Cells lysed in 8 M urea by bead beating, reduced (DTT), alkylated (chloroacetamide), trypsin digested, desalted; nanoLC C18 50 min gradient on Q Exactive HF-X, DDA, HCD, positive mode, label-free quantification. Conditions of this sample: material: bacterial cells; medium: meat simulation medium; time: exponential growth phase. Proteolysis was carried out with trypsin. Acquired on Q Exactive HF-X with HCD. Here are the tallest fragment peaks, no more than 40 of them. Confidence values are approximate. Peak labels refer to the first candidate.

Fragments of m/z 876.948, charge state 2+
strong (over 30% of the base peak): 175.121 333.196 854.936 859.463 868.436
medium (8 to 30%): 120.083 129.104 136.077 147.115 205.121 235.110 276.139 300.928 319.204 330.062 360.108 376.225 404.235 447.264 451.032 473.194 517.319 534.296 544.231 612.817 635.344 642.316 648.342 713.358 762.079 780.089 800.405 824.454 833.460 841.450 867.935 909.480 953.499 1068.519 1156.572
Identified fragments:
immonium F: 120.083
y1: 175.121
y9^2: 612.817
b7: 800.405
y6: 824.454
precursor-18^2: 867.935
precursor-17^2: 868.436
y7: 953.499
y8: 1068.519
b10: 1156.572
Match: TANLERDEQVFQFR - 0.90
Formula: C76H117N23O25
Monoisotopic mass: 1751.8591 Da
Bond coverage: 6 of 13
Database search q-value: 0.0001
Measured neutral mass: 1751.881 Da
Stretches of unproven order: T1-E5, Q9-V10, F11-F13